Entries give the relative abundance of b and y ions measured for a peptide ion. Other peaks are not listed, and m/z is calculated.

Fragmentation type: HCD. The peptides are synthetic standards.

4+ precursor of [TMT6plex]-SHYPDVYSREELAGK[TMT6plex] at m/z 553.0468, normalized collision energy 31
• 227.634 — 100 <b2^2>
• 252.671 — 20 <y3^2>
• 309.166 — 140 <b3^2>
• 317.202 — 50 <b1>
• 357.692 — 10 <b4^2>
• 376.276 — 60 <y1>
• 415.206 — 170 <b5^2>
• 433.297 — 240 <y2>
• 454.261 — 830 <b2>
• 464.740 — 40 <b6^2>
• 504.334 — 160 <y3>
• 516.306 — 20 <y7^2>
• 531.621 — 430 <y12^3>
• 546.272 — 20 <b7^2>
• 559.822 — 140 <y8^2>
• 569.284 — 40 <b12^3>
• 585.975 — 60 <y13^3>
• 592.963 — 20 <b13^3>
• 617.324 — 490 <b3>
• 617.418 — 40 <y4>
• 641.354 — 460 <y9^2>
• 690.888 — 440 <y10^2>
• 746.461 — 10 <y5>
• 748.401 — 450 <y11^2>
• 796.928 — 1000 <y12^2>
• 829.404 — 20 <b5>
• 853.423 — 40 <b12^2>
• 875.504 — 20 <y6>
• 878.459 — 30 <y13^2>
• 888.941 — 10 <b13^2>

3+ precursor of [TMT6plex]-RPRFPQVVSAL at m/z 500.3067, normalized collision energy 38
• 132.102 — 990 <y1>
• 193.639 — 20 <b1^2>
• 203.139 — 380 <y2>
• 290.171 — 40 <y3>
• 320.216 — 30 <b3^2>
• 386.271 — 130 <b1>
• 393.750 — 60 <b4^2>
• 442.277 — 70 <b5^2>
• 506.306 — 1000 <b6^2>
• 555.840 — 940 <b7^2>
• 605.375 — 510 <b8^2>
• 648.891 — 780 <b9^2>
• 684.409 — 260 <b10^2>
• 1011.605 — 10 <b6>
• 1110.673 — 10 <b7>

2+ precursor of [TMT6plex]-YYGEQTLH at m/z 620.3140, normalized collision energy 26
• 156.077 — 1000 <y1>
• 269.161 — 160 <y2>
• 370.208 — 50 <y3>
• 393.234 — 40 <b1>
• 498.267 — 20 <y4>
• 556.297 — 70 <b2>
• 613.318 — 70 <b3>
• 684.331 — 20 <y6>
• 742.361 — 250 <b4>
• 847.394 — 20 <y7>
• 870.419 — 290 <b5>
• 971.467 — 680 <b6>
• 1084.551 — 960 <b7>

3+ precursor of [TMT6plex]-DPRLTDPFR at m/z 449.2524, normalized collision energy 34
• 175.119 — 120 <y1>
• 345.197 — 1000 <b1>
• 419.240 — 590 <y3>
• 464.258 — 80 <b6^2>
• 501.280 — 600 <y8^2>
• 635.315 — 10 <y5>
• 748.399 — 20 <y6>